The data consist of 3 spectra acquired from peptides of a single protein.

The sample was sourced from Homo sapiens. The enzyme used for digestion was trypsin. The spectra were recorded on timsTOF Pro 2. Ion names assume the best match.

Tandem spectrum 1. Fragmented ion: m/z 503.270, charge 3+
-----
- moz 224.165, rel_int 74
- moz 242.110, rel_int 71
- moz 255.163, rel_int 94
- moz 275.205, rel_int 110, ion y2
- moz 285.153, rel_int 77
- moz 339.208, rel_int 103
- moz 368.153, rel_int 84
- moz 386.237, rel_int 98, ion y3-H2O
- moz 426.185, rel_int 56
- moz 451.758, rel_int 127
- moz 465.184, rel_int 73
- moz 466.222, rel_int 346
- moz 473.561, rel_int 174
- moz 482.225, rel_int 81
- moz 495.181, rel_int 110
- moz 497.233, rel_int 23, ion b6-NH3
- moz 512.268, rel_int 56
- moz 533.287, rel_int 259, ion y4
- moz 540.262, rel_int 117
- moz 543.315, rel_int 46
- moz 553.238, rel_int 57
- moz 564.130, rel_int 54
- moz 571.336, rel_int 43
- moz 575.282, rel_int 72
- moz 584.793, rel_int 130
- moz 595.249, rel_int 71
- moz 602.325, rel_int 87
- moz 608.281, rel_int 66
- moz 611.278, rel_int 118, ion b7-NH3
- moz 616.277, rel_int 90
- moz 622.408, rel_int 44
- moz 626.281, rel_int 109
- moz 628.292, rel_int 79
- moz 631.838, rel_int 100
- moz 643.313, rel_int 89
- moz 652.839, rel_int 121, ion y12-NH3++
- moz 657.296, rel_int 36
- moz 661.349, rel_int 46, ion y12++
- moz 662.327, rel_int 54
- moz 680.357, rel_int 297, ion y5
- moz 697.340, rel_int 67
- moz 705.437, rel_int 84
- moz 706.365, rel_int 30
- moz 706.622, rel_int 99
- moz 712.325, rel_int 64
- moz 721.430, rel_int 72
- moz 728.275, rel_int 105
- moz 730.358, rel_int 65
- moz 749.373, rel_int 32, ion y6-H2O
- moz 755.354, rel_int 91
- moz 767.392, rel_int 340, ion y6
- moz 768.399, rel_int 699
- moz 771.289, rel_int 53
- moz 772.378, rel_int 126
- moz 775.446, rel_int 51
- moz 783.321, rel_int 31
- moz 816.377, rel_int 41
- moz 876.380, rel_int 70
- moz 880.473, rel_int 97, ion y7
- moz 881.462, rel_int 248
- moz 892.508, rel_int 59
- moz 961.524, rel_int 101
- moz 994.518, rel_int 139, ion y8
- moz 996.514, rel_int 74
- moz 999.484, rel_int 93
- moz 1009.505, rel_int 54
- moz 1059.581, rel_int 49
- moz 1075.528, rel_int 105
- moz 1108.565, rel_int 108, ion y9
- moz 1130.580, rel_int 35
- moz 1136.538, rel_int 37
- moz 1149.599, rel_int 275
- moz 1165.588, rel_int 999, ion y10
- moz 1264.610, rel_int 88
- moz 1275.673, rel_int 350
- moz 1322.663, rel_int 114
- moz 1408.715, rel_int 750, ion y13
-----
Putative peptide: VSGVGNNISFEEKK
Estimated confidence: probable

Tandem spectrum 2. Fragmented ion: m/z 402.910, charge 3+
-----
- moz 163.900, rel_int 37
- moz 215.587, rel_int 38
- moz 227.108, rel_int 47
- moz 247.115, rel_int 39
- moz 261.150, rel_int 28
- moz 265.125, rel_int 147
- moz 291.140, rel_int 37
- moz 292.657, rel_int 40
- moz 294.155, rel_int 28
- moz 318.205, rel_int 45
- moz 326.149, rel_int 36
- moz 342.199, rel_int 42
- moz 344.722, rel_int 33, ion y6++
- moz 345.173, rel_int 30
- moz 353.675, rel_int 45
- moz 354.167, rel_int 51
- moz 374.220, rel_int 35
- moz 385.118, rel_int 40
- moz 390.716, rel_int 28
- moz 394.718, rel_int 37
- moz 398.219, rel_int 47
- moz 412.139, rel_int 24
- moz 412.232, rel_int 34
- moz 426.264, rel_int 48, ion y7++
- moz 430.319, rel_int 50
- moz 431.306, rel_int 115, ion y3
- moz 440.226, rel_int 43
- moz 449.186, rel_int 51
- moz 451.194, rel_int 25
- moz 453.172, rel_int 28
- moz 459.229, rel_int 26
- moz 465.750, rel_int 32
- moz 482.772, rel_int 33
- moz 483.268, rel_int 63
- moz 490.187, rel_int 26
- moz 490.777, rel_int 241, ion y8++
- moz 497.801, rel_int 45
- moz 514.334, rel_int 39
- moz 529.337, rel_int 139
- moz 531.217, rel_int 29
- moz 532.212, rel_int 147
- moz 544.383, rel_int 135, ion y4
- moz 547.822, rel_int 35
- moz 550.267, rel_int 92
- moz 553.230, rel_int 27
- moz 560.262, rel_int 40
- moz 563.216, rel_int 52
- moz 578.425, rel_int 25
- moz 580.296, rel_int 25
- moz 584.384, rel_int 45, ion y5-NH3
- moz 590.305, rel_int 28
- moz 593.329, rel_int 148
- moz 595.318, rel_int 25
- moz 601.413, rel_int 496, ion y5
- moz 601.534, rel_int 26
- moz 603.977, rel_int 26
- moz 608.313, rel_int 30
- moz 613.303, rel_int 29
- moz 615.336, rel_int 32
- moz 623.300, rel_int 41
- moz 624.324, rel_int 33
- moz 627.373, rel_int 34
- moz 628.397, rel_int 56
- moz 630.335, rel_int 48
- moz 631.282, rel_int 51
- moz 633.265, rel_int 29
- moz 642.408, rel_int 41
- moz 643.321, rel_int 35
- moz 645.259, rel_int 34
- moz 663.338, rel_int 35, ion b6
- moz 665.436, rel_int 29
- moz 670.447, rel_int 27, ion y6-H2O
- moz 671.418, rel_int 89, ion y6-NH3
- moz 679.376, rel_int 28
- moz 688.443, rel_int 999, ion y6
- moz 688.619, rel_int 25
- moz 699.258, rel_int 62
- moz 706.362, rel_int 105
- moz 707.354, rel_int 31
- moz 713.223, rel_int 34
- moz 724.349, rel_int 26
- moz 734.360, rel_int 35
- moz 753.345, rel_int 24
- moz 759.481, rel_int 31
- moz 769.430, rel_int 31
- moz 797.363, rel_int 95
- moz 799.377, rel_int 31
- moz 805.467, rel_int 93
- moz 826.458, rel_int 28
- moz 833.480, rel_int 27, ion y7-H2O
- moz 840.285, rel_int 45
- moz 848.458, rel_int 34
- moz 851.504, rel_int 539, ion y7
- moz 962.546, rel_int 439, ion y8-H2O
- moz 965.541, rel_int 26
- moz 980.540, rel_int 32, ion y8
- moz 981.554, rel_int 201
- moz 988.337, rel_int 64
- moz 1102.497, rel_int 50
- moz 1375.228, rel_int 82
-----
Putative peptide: LLEYSGLKKR
Estimated confidence: secure

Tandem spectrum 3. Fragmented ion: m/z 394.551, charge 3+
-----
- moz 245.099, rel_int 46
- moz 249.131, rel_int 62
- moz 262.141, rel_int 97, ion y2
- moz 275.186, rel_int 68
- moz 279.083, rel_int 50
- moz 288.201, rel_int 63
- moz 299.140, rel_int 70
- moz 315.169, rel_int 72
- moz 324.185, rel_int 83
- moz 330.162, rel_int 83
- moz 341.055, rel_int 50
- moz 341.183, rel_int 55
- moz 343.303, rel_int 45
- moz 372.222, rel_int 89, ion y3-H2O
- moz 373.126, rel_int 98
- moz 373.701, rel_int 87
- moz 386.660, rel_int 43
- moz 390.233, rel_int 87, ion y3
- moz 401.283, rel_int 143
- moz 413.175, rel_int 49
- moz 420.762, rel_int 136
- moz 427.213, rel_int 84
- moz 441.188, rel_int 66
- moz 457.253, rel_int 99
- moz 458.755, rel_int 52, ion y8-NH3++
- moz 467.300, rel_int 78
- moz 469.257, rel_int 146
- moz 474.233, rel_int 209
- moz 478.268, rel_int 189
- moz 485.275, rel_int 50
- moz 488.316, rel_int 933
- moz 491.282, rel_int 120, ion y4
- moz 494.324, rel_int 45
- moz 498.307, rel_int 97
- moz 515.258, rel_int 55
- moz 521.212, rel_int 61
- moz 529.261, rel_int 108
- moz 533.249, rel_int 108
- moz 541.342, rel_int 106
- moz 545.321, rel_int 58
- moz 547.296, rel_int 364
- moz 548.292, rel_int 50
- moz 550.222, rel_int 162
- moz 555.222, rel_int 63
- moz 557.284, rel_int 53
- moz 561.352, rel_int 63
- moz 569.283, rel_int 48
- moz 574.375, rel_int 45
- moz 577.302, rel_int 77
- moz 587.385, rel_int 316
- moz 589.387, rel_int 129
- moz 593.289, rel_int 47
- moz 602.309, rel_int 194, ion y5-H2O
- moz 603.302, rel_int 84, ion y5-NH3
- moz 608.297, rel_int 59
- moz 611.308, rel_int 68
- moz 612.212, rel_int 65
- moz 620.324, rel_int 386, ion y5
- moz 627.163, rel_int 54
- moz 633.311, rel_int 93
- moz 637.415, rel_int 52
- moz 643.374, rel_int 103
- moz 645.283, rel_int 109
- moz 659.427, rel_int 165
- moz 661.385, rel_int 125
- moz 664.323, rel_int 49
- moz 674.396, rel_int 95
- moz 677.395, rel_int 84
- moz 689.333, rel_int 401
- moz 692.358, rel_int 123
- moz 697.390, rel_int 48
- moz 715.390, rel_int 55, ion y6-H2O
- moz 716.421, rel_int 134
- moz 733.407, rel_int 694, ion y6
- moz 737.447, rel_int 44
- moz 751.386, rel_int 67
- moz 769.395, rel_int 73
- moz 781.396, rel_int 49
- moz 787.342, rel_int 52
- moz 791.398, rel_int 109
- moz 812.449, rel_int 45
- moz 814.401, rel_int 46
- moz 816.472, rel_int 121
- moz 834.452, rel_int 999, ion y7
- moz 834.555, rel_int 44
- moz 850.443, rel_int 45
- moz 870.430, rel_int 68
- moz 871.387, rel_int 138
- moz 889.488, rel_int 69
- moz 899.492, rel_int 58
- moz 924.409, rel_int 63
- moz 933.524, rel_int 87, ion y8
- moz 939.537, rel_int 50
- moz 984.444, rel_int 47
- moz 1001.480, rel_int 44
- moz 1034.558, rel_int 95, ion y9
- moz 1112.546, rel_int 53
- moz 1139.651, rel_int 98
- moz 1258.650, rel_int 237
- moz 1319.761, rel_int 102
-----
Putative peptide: FTVTLETKDK
Estimated confidence: secure

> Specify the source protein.
Alpha-2-macroglobulin-like protein 1 (A2ML1, A8K2U0).

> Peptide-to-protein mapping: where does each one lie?
FTVTLETKDK (52-61), LLEYSGLKKR (65-74), VSGVGNNISFEEKK (98-111).

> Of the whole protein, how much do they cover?
That is 34 of 1454 residues, so 2%.